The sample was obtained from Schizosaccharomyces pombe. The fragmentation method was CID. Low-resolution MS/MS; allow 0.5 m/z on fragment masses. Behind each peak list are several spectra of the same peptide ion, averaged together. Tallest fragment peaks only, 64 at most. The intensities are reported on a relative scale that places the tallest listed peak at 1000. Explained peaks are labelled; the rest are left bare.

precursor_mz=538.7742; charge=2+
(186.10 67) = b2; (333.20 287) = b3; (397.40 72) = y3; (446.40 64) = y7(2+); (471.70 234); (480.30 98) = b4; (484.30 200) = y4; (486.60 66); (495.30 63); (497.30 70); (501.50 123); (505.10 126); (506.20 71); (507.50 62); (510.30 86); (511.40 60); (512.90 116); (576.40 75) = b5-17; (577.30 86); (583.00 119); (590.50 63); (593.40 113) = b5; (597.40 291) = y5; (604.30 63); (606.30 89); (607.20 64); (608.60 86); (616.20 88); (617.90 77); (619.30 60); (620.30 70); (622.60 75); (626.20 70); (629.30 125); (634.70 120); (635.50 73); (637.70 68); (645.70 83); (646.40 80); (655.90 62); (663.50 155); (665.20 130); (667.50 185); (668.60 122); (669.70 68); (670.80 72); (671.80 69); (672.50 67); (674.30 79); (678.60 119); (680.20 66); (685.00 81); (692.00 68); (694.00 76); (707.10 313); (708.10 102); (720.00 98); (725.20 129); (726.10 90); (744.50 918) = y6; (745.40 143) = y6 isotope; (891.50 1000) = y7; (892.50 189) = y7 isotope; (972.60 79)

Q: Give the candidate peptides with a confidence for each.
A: NAFFLSSYK (prob. 99%)

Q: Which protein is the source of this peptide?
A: PH and SEC7 domain-containing protein C11E3.11c (SPAC11E3.11c, O13690), residues 484 to 492.

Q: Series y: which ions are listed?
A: y3, y4, y5, y6 and y7.

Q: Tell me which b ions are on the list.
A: b2, b3, b4 and b5.